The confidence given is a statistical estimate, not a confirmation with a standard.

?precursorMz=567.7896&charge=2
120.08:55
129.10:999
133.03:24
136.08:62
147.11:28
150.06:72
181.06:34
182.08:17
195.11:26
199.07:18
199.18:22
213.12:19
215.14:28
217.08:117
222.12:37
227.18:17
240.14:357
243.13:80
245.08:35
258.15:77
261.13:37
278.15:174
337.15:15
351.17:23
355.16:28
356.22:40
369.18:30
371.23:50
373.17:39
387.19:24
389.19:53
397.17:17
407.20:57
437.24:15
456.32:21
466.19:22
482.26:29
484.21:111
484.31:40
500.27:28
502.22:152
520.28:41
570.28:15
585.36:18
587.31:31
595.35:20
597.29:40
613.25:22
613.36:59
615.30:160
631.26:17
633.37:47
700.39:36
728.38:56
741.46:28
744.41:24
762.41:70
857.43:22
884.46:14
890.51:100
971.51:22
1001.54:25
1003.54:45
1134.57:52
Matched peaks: 150.06 = y1 | 278.15 = y2 | 407.20 = y3 | 520.28 = y4 | 633.37 = y5 | 762.41 = y6 | 890.51 = y7 | 245.08 = b2 | 373.17 = b3 | 502.22 = b4 | 615.30 = b5 | 728.38 = b6 | 857.43 = b7 | 261.13 = y2-NH3 | 389.19 = y3-H2O | 437.24 = y7-NH3^2 | 1001.54 = y8-H2O | 355.16 = b3-H2O | 484.21 = b4-H2O | 597.29 = b5-H2O | 217.08 = a2 | 587.31 = a5 | 700.39 = a6 | 1134.57 = p | 356.22 = ELI internal | 369.18 = EKE-H2O internal | 371.23 = KEL internal | 387.19 = EKE internal | 484.31 = KELI internal | 500.27 = EKEL internal
Best hit: DEKELIEKM (near certain, 99%)
Modifications: none; Precursor error: +0.7 ppm; Intensity explained: 44%; Bonds covered: 7 of 8; From protein: ADP-ribosylation factor-like protein 8A (ARL8A, Q96BM9); Residues: 139-147; Order not fixed by the main ion series: D1-E2

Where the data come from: The sample was sourced from Homo sapiens. Experimental condition: material: lung tumor tissue; clinical group: non-small cell lung carcinoma; extract: MHC class I immunoprecipitation (W6/32), eluted peptides. The workflow contained no protease digestion step. The mass spectrometer used for acquisition was orbitrap.